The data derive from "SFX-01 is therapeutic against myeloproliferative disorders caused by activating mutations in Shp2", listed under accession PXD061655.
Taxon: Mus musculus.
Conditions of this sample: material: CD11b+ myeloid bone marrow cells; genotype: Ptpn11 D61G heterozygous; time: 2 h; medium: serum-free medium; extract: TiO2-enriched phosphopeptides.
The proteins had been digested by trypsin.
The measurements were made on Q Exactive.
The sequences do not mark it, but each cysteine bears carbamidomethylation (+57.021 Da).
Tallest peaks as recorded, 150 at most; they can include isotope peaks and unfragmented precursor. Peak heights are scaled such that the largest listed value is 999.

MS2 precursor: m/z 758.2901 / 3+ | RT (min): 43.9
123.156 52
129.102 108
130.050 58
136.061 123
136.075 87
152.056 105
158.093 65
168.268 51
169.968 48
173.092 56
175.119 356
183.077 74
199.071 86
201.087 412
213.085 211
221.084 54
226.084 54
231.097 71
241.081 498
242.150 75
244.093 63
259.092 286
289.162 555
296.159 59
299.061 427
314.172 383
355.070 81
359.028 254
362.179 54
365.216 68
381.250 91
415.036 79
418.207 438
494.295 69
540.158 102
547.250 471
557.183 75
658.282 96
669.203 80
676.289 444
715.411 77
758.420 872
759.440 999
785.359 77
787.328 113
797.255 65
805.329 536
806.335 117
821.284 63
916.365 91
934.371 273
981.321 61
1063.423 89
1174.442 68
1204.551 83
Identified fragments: y1-NH3 at 158.09, a2 at 173.09, y1 at 175.12, b2-H2O at 183.08, b2 at 201.09, EE-CO internal at 231.10, EE-H2O internal at 241.08, IQ internal at 242.15, QD internal at 244.09, EE internal at 259.09, y2 at 289.16, b3-H2O at 296.16, b3 at 314.17, y3 at 418.21, y4 at 547.25, y5-H2O at 658.28, y5 at 676.29, b7 at 785.36, y6-H2O at 787.33, y6 at 805.33, y6 isotope at 806.34, y7-H2O at 916.37, y7 at 934.37, y8 at 1063.42, y9-H2O at 1174.44
Best hit: EALIQDDS[+79.9663]EEEEEEEENR
P(correct): 99%
Elemental formula: C86H134N23O47P
Explained intensity: 55%
Bonds covered: 11 of 17
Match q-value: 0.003
Source protein: ATP-binding cassette sub-family F member 1 (Abcf1, Q6P542)
Protein positions: 131-148
Measured neutral mass: 2271.848 Da
Specificity: one end was not made by the enzyme